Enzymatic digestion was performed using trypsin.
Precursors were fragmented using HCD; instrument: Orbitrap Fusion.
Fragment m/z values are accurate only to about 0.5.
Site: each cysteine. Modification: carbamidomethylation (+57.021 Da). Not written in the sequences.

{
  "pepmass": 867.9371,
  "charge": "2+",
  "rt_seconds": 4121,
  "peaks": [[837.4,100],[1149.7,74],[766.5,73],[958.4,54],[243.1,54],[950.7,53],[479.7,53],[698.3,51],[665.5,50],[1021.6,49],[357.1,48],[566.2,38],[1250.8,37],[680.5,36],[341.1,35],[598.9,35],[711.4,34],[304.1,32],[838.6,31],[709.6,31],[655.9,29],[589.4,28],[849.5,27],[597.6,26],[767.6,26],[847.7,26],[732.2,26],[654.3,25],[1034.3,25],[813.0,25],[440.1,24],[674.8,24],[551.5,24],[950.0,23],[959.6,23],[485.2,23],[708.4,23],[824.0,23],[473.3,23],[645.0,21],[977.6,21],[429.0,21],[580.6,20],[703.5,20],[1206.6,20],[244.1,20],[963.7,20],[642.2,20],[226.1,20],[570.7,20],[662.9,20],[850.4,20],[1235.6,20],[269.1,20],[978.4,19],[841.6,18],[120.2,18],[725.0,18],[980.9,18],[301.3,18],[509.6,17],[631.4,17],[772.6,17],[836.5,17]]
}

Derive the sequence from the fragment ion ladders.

Taking the precursor at m/z 867.9371 with its charge of 2+, we get a neutral mass of 1733.860 Da.

Start at 19.018 (water plus a proton) and follow the y series from the C-terminus:
y2 304.1: +285.1 = a gap (could be E + R, or V + W, in either order)
y4 566.2: +262.1 = a gap (could be D + F, or D + M(+15.99), or M + M, or V + Y, in either order)
y5 665.5: +99.3 = V
y6 766.5: +101.0 = T
y7 837.4: +70.9 = A
y8 950.7: +113.3 = L/I
y9 1021.6: +70.9 = A
y10 1149.7: +128.1 = K/Q
y11 1250.8: +101.1 = T
From the last y ion to the whole peptide (MH+): 484.1 = a gap that this step does not resolve

For the b series, read from the N-terminus and start from a proton (1.007):
b2 243.1: +242.1 = a gap (could be E + L/I, or K/Q + N, in either order)
b3 357.1: +114.0 = N
b4 485.2: +128.1 = K/Q

Reading, N- to C-terminus: <242.1>N(K/Q)T(K/Q)ALATV<262.1><285.1> (unresolved stretches are given as masses). L stands for leucine or isoleucine, which have the same mass.

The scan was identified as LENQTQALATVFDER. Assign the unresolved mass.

242.1: LE, 242.127 by calculation
262.1: FD, 262.095 by calculation
285.1: ER, 285.144 by calculation
The peptide's calculated mass is 1733.858 Da.

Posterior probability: 99%
Explained peaks: y2+ +ER at 304.1, y4+ +FD at 566.2, y5+ +V at 665.5, y6+ +T at 766.5, y7+ +A at 837.4, y8+ +L at 950.7, y9+ +A at 1021.6, y10+ +Q at 1149.7, y11+ +T at 1250.8, b2+ +LE at 243.1, b3+ +N at 357.1, b4+ +Q at 485.2, immonium F at 120.2, y6+ iso1 at 767.6